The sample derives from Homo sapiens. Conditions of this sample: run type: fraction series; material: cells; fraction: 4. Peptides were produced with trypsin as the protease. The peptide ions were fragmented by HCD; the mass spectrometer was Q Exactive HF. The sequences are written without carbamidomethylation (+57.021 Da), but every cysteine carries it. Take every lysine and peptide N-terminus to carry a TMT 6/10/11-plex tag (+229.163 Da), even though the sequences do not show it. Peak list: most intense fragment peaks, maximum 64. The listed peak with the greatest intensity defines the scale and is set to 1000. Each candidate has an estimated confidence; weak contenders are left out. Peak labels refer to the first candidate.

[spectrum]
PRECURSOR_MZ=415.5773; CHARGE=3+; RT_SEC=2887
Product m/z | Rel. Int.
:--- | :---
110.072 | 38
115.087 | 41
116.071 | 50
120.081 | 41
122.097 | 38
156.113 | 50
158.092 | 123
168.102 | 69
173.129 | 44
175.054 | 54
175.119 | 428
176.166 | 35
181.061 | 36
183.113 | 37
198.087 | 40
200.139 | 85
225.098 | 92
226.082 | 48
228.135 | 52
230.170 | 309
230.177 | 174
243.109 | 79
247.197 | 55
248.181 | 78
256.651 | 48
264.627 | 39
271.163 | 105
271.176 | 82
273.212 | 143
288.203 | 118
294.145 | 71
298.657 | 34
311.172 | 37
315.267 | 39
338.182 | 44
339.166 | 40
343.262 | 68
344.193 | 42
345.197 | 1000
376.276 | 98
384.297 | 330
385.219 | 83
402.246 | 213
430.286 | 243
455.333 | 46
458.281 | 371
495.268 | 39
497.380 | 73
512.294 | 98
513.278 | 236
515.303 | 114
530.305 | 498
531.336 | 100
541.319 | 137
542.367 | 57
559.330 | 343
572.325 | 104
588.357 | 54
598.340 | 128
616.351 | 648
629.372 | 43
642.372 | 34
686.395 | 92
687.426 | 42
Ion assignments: 175.12 (y1+ +R), 288.20 (y2+ +L), 402.25 (y3+ +N), 530.31 (y4+ +Q), 629.37 (y5+ +V), 686.40 (y6+ +G), 345.20 (b1+ +D), 458.28 (b2+ +L), 559.33 (b3+ +T), 616.35 (b4+ +G), 158.09 (y1-NH3+), 271.18 (y2-NH3+), 385.22 (y3-NH3+), 512.29 (y4-H2O+), 513.28 (y4-NH3+), 541.32 (b3-H2O+), 598.34 (b4-H2O+), 430.29 (a2+), 531.34 (a3+), 588.36 (a4+), 200.14 (VQ-CO internal), 228.14 (VQ internal), 243.11 (QN internal), 230.17 (intact tag)
Top hit: DLTGVQNLR [near certain, 99%]
Modifications: only the fixed ones; Share of listed intensity explained: 68%; Bond coverage: 8 of 8; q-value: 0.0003; Organism: Homo sapiens; Observed mass: 1243.710 Da